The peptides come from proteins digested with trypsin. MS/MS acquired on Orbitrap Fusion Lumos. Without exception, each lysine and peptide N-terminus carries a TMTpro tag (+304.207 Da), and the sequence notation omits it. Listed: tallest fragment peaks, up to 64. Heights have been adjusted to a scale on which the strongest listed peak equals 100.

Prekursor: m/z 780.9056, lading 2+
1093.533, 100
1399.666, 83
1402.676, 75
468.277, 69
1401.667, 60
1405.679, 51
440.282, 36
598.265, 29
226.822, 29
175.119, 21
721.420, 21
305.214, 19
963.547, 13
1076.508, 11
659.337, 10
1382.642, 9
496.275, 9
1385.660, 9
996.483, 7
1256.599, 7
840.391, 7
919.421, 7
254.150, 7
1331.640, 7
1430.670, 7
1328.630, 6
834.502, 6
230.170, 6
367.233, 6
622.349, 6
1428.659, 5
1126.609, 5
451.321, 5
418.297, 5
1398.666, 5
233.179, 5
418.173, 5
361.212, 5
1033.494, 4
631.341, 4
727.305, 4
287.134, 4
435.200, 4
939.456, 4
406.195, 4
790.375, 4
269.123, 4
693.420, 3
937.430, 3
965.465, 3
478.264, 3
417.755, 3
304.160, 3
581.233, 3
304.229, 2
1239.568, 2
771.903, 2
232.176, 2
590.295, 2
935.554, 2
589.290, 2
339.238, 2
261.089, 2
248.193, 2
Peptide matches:
#1 YPGVLEYMER: 99%
Mods: only the fixed ones
Elemental formula: C65[13C]7H110N14[15N]2O20S
Theoretical neutral mass: 1559.7979 Da
Error: -0.8 ppm
Backbone bonds with an ion: 9 of 9
Order taken from the database: none
Labelled peaks:
- 1093.533: y9+
- 468.277: b1+
- 440.282: a1+
- 598.265: y4+
- 175.119: y1+
- 721.420: b4+
- 305.214: tag ion
- 963.547: b6+
- 1076.508: y9-NH3+
- 659.337: int PGVLEY
- 496.275: int PGVLE
- 996.483: y8+
- 840.391: y6+
- 254.150: int PGV
- 834.502: b5+
- 367.233: int PGVL
- 622.349: b3+
- 1126.609: b7+
- 418.173: y3-NH3+
- 727.305: y5+
- 287.134: y2-NH3+
- 435.200: y3+
- 939.456: y7+
- 406.195: int LEY
- 693.420: a4+
- 304.160: y2+
- 581.233: y4-NH3+
- 771.903: precursor-H2O++
- 935.554: a6+
- 261.089: int ME